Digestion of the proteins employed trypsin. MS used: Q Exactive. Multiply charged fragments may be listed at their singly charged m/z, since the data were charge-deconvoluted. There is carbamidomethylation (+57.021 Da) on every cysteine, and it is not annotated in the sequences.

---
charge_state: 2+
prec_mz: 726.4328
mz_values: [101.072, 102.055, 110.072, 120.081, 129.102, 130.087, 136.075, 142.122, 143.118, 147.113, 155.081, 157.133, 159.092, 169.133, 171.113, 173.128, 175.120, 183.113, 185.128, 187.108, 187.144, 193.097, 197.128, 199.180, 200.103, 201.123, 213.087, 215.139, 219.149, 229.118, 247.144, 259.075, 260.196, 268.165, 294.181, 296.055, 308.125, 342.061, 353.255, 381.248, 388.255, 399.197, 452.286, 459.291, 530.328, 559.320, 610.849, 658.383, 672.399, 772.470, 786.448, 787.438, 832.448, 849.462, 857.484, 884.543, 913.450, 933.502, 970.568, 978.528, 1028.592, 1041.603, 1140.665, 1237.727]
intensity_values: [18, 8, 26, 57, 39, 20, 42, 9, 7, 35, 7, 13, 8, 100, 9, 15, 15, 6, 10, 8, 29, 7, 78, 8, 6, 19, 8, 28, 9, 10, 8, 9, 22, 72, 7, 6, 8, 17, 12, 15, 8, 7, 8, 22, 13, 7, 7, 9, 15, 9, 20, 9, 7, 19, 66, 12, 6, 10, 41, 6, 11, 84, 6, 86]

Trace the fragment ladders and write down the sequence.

The precursor appears at m/z 726.4328 with charge 2+; its neutral mass is 1450.851 Da.

y ladder, read from the C-terminal end, beginning with water plus a proton (19.018):
y1 147.113: +128.095 = K
y2 260.196: +113.083 = L/I
y3 388.255: +128.059 = Q
y4 459.291: +71.036 = A
y5 530.328: +71.037 = A
y6 658.383: +128.055 = Q
y7 786.448: +128.065 = Q
y8 857.484: +71.036 = A
y9 970.568: +113.084 = L/I
y10 1041.603: +71.035 = A
y11 1140.665: +99.062 = V
y12 1237.727: +97.062 = P
From the last y ion to the whole peptide (MH+): 214.13 = a gap that could be L/I + T

Sequence with mass gaps: <gap 214.13>PVALAQQAAQLK. Each L may be isoleucine.

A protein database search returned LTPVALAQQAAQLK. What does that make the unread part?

214.13 = LT (calculated 214.132)
Peptide mass: 1450.851 Da (calculated).

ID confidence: very strong
Fragment matches: 101.072 (immonium Q), 129.102 (y1-H2O), 130.087 (y1-NH3), 143.118 (VA-CO internal), 147.113 (y1), 157.133 (AL-CO internal), 171.113 (VA internal), 185.128 (AL internal), 187.144 (a2), 197.128 (b2-H2O), 200.103 (AQ internal), 215.139 (b2), 260.196 (y2), 268.165 (PVA internal), 294.181 (b3-H2O), 381.248 (PVAL internal), 388.255 (y3), 399.197 (AQQA internal), 452.286 (PVALA internal), 459.291 (y4), 530.328 (y5), 610.849 (y12-NH3^2), 658.383 (y6), 786.448 (y7), 857.484 (y8), 970.568 (y9), 1041.603 (y10), 1140.665 (y11), 1237.727 (y12)